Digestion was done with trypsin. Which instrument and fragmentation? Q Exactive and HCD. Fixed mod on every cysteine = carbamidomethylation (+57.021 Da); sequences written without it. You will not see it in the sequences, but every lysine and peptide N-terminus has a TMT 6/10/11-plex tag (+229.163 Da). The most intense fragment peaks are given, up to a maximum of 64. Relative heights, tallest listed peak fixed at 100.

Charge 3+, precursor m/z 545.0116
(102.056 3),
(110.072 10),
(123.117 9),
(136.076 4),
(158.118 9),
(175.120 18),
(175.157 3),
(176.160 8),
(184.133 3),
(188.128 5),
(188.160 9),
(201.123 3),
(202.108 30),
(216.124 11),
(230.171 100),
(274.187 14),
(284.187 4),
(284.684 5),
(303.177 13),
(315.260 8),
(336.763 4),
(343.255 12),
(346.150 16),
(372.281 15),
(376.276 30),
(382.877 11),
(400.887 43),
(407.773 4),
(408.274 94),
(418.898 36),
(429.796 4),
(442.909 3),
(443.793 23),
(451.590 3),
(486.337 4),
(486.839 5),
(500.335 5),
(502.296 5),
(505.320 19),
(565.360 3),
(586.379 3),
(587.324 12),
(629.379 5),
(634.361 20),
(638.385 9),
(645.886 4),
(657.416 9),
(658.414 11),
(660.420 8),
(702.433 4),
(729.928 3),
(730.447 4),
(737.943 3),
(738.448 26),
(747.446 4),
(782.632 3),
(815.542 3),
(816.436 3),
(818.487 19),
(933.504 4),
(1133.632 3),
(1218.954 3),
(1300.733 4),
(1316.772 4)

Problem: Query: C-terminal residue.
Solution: K, that is, lysine.

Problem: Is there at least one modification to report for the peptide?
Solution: No, nothing to report.

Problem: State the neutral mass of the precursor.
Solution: Subtract 1.00728 from the m/z and multiply the result by 3: 1632.013 Da.

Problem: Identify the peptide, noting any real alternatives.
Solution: LKDAIEEK
P(correct): 99%

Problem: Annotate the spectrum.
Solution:
230.171,intact tag
408.274,b3²⁺
376.276,y1
443.793,b4²⁺
634.361,y3
505.320,y2
818.487,y5
343.255,b1
657.416,internal KDAI
315.260,a1
500.335,b5²⁺
629.379,b7²⁺
645.886,y7²⁺
747.446,y4
933.504,y6
815.542,b3
102.056,E immonium

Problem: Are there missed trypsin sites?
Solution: 1, after K2.

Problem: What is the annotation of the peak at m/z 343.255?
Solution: The m/z 343.255 peak is b1, meaning the first residue (L), charge 1+.

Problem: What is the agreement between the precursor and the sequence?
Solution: The computed m/z is 545.0095; the error is therefore +3.9 ppm.